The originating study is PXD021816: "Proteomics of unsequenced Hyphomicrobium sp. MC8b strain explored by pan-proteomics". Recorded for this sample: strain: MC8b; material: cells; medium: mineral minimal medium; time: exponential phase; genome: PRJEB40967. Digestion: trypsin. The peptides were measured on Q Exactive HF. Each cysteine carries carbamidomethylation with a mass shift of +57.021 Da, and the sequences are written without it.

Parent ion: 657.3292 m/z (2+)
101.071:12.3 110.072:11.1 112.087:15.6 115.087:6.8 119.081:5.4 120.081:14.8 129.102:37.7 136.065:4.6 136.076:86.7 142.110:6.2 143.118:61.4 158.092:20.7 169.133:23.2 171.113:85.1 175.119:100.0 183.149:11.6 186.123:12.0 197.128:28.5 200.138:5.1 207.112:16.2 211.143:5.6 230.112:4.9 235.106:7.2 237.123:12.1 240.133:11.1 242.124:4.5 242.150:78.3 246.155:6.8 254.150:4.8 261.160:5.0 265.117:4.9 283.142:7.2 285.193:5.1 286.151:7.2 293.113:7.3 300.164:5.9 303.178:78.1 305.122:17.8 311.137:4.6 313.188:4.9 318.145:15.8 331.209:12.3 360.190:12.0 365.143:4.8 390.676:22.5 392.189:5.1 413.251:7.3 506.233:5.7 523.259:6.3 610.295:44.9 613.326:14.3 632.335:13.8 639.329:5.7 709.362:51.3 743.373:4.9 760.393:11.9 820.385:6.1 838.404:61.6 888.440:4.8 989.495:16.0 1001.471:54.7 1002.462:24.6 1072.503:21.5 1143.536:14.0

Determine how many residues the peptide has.
12 residues.

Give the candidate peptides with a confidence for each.
GLAAYEVSNYAR (confidence 0.99)

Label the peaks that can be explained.
112.087 (R-17 immonium), 136.076 (Y immonium), 143.118 (a2), 158.092 (y1-17), 171.113 (b2), 175.119 (y1), 207.112 (AY-28 internal), 235.106 (AY internal), 242.150 (b3), 246.155 (y2), 265.117 (YE-28 internal), 285.193 (a4), 293.113 (YE internal), 313.188 (b4), 365.143 (SNY internal), 392.189 (y3-17), 506.233 (y4-17), 523.259 (y4), 610.295 (y5), 709.362 (y6), 820.385 (y7-18), 838.404 (y7), 1001.471 (y8), 1072.503 (y9), 1143.536 (y10)

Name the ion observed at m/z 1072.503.
Ion y9 is the peak at m/z 1072.503: the last 9 residues (AYEVSNYAR), charge 1+.